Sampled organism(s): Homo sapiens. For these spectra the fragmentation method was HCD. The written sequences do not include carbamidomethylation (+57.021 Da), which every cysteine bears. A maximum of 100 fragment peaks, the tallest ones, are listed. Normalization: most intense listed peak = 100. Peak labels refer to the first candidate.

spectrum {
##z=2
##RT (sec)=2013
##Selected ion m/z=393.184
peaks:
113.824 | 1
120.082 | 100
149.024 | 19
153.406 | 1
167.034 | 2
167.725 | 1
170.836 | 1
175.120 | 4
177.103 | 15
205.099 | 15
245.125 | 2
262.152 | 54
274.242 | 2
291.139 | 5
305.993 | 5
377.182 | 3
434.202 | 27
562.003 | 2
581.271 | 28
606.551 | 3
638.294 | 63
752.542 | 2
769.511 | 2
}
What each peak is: 175.120 -> y1 +R; 262.152 -> y2 +S; 377.182 -> y3 +D; 434.202 -> y4 +G; 581.271 -> y5 +F; 291.139 -> y5²⁺; 638.294 -> y6 +G; 205.099 -> b2 +FG; 245.125 -> y2-NH3; 177.103 -> a2; 120.082 -> Imm-F
Match: FGFGDSR, secure
Mods: none | Molecular formula: C35H48N10O11 | Theoretical neutral mass: 784.3504 Da | Bond coverage: 6 of 6 | From protein: Heterogeneous nuclear ribonucleoproteins A2/B1 (HNRNPA2B1, P22626) | Residues: 207-213 | Organism: Homo sapiens | Precursor neutral mass: 784.353 Da | Stretches of unproven order: none